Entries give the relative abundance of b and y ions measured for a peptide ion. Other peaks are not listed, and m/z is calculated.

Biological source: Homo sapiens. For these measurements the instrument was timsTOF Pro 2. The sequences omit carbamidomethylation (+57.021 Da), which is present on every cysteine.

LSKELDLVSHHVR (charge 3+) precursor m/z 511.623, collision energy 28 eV
274.187 45 y2
318.172 41 y5++
411.246 44 y3
424.248 55 y7++
458.261 32 b4
481.762 41 y8++
538.304 54 y9++
548.305 51 y4
571.345 19 b5
602.825 54 y10++
635.337 100 y5
666.873 50 y11++
686.372 68 b6
710.389 85 y12++
734.406 79 y6
799.456 16 b7
847.490 38 y7
898.524 24 b8
962.517 23 y8
1075.601 30 y9
1122.615 11 b10
1204.643 11 y10

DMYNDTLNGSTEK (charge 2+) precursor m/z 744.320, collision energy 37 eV
247.075 72 b2
377.203 49 y3
410.138 75 b3
464.235 81 y4
521.257 100 y5
524.181 45 b4
635.299 96 y6
639.208 74 b5
740.256 58 b6
748.384 90 y7
849.431 67 y8
964.458 71 y9
1024.404 41 b9
1078.501 49 y10
1241.564 32 y11

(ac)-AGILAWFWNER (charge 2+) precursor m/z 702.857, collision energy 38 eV
284.160 94 b3
397.245 83 b4
751.352 56 y5
937.432 100 y6
1121.553 69 y8

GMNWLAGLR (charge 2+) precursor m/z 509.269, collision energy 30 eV
303.112 48 b3
345.224 65 y3
416.262 100 y4
489.191 40 b4
529.346 95 y5
673.313 36 b6
715.425 57 y6
829.468 40 y7

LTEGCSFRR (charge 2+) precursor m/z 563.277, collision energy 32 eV
344.182 63 b3
401.203 39 b4
565.320 92 y4
782.373 71 y6
911.415 69 y7
951.435 100 b8
1012.463 97 y8

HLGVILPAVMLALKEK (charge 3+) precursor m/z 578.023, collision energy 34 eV
251.150 44 b2
308.172 49 b3
317.208 59 b6++
401.253 60 b8++
404.250 55 y3
407.240 90 b4
416.752 19 y7++
466.286 69 y8++
517.334 100 y4
520.324 90 b5
550.331 64 y10++
588.372 59 y5
633.408 71 b6
701.456 53 y6
801.498 50 b8
832.496 58 y7
900.567 50 b9
931.565 35 y8
1002.602 40 y9
1031.607 33 b10
1099.654 30 y10
1212.738 37 y11
1215.728 43 b12